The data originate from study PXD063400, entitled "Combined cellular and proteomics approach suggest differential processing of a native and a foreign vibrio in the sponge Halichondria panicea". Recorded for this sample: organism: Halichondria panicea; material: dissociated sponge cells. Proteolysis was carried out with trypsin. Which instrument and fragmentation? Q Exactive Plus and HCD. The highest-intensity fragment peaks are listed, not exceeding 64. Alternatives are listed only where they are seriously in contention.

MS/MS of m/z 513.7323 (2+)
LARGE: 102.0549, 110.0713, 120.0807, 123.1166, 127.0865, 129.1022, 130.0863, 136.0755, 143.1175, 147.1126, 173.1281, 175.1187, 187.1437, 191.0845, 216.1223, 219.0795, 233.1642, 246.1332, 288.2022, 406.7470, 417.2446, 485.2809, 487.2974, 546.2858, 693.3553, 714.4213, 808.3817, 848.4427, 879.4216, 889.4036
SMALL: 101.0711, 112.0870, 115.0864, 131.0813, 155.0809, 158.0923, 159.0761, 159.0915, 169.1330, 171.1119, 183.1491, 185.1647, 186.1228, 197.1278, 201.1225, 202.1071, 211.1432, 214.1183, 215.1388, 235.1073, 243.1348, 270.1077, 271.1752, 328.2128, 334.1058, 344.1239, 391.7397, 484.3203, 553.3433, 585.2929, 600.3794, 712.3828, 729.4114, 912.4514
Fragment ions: 175.1187 = y(1) +R; 288.2022 = y(2) +L; 417.2446 = y(3) +E; 546.2858 = y(4) +E; 693.3553 = y(5) +F; 808.3817 = y(6) +D; 879.4216 = y(7) +A; 219.0795 = b(2) +M(+15.99)A; 334.1058 = b(3) +D; 158.0923 = y(1)-NH3; 271.1752 = y(2)-NH3; 155.0809 = b(2)-CH4SO; 270.1077 = b(3)-CH4SO; 191.0845 = a(2); 102.0549 = immonium E; 112.0870 = immonium R-NH3; 120.0807 = immonium F
Interpretation: M(+15.99)ADFEELR, probability 99%
Mods: oxidation on M1
Formula: C43H67N11O16S
Theoretical neutral mass: 1025.4488 Da
Error: +1.2 ppm
Backbone bonds with an ion: 7 of 7
Measured neutral mass: 1025.450 Da